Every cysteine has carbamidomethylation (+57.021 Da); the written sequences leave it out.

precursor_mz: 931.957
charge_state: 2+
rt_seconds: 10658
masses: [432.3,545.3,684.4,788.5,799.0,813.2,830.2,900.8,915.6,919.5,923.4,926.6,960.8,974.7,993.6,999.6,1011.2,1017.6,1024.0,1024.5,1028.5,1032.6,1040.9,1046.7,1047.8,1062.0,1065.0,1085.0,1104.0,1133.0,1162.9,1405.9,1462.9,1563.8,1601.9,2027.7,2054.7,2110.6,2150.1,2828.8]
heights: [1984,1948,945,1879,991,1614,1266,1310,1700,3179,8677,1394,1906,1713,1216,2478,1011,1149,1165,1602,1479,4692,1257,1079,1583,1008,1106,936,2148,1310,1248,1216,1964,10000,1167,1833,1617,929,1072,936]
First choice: WLTGPFEIMNEIGIDK
Probability: 99%
Modified residues: none | Share of listed intensity explained: 52% | Backbone bonds with an ion: 9 of 15 | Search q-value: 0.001 | Organism: Desulfonema magnum
What each peak is: y4 = 432.3; y5 = 545.3; y7 = 788.5; y8 = 919.5; y9 = 1032.6; y12 = 1405.9; y13 = 1462.9; y14 = 1563.8; b14 = 1601.9; y15-H2O²⁺ = 830.2; b6-H2O = 684.4; b8-H2O = 926.6; parent-H2O²⁺ = 923.4

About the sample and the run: Species sampled: Desulfonema magnum str. Montpellier. Sample conditions: material: cells; medium: succinate; extract: whole-cell lysate, in-solution tryptic digest (shotgun). Protein digestion was performed with trypsin. Instrument of acquisition: Bruker Daltonics amaZon series. Expect fragment mass errors of up to 0.5 m/z.